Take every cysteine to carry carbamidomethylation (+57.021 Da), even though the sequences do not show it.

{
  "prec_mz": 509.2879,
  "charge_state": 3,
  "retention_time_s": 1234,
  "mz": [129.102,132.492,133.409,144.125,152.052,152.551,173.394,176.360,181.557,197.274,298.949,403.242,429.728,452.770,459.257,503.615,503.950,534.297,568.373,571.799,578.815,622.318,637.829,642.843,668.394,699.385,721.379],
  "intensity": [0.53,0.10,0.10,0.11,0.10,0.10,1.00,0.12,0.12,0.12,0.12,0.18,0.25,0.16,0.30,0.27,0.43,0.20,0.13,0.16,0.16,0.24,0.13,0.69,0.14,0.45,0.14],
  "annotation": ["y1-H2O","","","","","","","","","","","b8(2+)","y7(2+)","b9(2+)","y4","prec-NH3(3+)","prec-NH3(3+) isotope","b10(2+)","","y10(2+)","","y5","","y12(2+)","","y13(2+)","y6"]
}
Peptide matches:
* KLAANGLHVYPTNK - 0.99
Modified residues: none
Calculated mass: 1524.8413 Da
Precursor error: +0.4 ppm
Explained intensity: 61%
Backbone bonds with an ion: 7 of 13
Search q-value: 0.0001
Protein match: Putative 2-aminoethylphosphonate-binding periplasmic protein (phnS, A0A0D8FUI5)
Residues: 209-222
Species: Ferrimicrobium acidiphilum
Residues the ladder does not order: N5-L7, P11-K14

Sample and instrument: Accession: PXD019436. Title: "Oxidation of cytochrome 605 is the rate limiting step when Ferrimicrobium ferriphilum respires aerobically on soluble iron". In terms of species, the sample is from Ferrimicrobium acidiphilum DSM 19497. The sample: run type: fraction series; strain: DSM 19497; material: cells; fraction: basic reverse phase fraction 10. The digesting enzyme was trypsin. Recorded with HCD fragmentation (instrument: Orbitrap Fusion).